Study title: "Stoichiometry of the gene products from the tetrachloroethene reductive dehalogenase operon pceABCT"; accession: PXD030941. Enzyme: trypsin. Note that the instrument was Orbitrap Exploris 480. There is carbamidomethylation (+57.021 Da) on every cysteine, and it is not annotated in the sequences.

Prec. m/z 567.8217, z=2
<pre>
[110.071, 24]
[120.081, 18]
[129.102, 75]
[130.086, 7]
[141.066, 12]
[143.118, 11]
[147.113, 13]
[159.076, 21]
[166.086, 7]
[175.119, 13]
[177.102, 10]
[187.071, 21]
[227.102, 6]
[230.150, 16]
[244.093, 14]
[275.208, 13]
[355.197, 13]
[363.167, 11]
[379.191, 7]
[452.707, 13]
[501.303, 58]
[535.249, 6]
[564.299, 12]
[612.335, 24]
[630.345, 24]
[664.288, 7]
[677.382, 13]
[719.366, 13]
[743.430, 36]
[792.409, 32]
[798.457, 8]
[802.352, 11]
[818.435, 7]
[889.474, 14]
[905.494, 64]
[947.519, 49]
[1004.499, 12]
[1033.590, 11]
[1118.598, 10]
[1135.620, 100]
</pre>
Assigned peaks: 147.11 y1, 564.30 y6, 677.38 y7, 792.41 y8, 905.49 y9, 1033.59 y10, 230.15 b2, 129.10 y1-H2O, 130.09 y1-NH3
Ranking:
#1 TKLDLSTGATK, probability 99%
PTMs: none | Molecular formula: C48H87N13O18 | Monoisotopic mass: 1133.6292 Da | Precursor error: -0.3 ppm | Matched intensity: 29% | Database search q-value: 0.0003 | Order taken from the database: S6-T10
Likely also present: GEGFIEPEKK (2+, m/z 567.30): 187.07 b2, 244.09 b3, 275.21 y2, 501.30 y4, 630.35 y5, 743.43 y6, 947.52 y8